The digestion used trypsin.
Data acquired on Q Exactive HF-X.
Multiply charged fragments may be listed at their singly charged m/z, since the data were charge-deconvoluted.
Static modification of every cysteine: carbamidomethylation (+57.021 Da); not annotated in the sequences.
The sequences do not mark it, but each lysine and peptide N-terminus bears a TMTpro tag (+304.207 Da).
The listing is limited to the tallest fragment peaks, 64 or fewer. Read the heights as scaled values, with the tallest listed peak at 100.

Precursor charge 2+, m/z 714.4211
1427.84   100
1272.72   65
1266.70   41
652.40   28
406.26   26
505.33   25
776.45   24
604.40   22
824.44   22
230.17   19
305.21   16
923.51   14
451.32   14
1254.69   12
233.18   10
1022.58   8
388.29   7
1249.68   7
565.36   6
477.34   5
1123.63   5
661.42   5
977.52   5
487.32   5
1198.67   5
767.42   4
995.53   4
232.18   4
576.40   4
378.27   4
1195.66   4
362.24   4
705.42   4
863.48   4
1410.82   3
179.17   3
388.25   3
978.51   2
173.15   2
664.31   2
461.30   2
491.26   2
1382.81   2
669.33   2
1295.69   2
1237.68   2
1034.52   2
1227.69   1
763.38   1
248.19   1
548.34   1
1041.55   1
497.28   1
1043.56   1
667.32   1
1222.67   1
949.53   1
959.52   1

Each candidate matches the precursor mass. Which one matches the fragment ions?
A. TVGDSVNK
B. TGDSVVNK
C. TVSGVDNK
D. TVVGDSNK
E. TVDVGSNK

The answer is D. b and y ions matched in the spectrum: 8 for A, 6 for B, 8 for C, 14 for D and 10 for E.

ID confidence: 99%
Peak annotations: 1427.84 parent; 652.40 y3; 406.26 b1; 505.33 b2; 776.45 b5; 604.40 b3; 824.44 y5; 305.21 intact tag; 923.51 y6; 451.32 y1; 1022.58 y7; 565.36 y2; 477.34 a2; 661.42 b4; 977.52 b7; 487.32 b2-H2O; 767.42 y4; 576.40 a3; 378.27 a1; 705.42 parent-H2O^2; 863.48 b6; 978.51 b7 13C; 548.34 y2-NH3; 949.53 a7; 959.52 b7-H2O